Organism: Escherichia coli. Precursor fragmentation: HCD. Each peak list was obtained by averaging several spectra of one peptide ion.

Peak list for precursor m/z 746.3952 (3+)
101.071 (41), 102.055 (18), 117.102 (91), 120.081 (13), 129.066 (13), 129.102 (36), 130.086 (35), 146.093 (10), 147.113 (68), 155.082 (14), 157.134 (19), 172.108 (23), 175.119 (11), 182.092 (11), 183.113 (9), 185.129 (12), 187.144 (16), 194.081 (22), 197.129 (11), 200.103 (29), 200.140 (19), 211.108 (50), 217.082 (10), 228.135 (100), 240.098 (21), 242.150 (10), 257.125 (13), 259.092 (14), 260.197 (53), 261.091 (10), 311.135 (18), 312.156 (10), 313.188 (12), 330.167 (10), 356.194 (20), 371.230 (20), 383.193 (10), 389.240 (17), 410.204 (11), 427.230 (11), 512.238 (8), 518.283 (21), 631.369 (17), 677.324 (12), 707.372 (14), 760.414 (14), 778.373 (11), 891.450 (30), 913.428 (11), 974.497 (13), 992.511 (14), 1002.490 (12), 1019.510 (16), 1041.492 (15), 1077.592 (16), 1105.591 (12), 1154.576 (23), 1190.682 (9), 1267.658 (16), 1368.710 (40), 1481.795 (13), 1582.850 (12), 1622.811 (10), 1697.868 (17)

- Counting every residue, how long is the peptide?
  Number of residues: 19.

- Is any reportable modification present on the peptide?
  Yes, record a sodium ion in place of a proton on D6.

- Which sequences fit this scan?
  VQQAIDTITLLQMEIEELK, carrying a sodium ion in place of a proton (+21.982 Da) at an undetermined site
Confidence: 99%

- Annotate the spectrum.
  Q immonium	101.071
E immonium	102.055
y1-H2O	129.102
y1-NH3	130.086
y1	147.113
int. AI-CO	157.134
int. QA-CO	172.108
int. AI	185.129
int. QA	200.103
a2	200.140
b2-NH3	211.108
b2	228.135
int. LQ	242.150
int. QQ	257.125
int. EE	259.092
y2	260.197
int. ME	261.091
int. QAI	313.188
b3	356.194
y3-H2O	371.230
y3	389.240
b4-NH3	410.204
b4	427.230
y4	518.283
y5	631.369
b6	677.324
y6	760.414
b7	778.373
b8	891.450
b9-H2O	974.497
b9	992.511
y8-NH3	1002.490
y8	1019.510
a10	1077.592
b10	1105.591
y14	1697.868

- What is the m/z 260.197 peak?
  The signal at m/z 260.197 corresponds to y2, namely the last 2 residues (LK), charge 1+.